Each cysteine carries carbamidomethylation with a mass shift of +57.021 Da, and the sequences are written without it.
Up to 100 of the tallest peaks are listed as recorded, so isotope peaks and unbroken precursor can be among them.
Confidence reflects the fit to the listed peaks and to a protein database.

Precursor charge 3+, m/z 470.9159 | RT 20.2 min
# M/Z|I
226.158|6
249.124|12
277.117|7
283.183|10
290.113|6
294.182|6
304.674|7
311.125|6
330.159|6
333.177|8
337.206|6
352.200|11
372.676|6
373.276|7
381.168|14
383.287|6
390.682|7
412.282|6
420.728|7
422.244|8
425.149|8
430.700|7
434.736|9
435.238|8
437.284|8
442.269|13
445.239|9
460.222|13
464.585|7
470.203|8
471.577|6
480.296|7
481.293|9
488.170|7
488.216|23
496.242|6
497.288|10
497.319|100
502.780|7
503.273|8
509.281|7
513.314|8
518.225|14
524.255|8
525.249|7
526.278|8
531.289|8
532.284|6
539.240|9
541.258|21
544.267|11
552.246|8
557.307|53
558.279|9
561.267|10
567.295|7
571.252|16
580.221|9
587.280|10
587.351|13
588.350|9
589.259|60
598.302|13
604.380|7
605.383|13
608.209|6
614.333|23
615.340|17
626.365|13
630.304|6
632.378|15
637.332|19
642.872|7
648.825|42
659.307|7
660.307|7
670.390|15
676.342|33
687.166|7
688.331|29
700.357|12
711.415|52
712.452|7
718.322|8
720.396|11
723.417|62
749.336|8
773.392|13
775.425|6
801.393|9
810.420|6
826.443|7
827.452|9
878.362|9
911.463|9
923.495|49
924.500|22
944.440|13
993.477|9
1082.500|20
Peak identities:
480.296 y4-17
488.216 int. PDGFA
497.319 y4
518.225 b5
561.267 a6
571.252 b6-18
587.280 int. PDGFAV
589.259 b6
598.302 y11-17^2+
626.365 y5
688.331 b7
723.417 y6
993.477 b10-18
Top hit: TPDGFAVPEPPKR (0.90)
Mods: none
Mass error: -3.1 ppm
Matched intensity: 27%
Bond coverage: 5 of 12
From protein: ATP-dependent RNA helicase DDX42 (Ddx42, Q810A7)
Position in protein: 910-922
Neutral mass: 1409.726 Da

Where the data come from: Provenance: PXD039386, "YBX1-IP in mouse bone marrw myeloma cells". The sample was taken from Mus musculus. Cell lysis, YBX1 immunoprecipitation, SDS-PAGE, in-gel reduction (DTT), alkylation (iodoacetamide) and trypsin digestion, peptide extraction with acetonitrile/formic acid; LC-MS/MS on Q Exactive HF. Experimental condition: material: bone marrow myeloma cells; treatment: immunoprecipitation with anti-YBX1 antibody; extract: YBX1 immunoprecipitate, in-gel trypsin digest. The proteins had been digested by trypsin. Acquisition: CID on Q Exactive HF.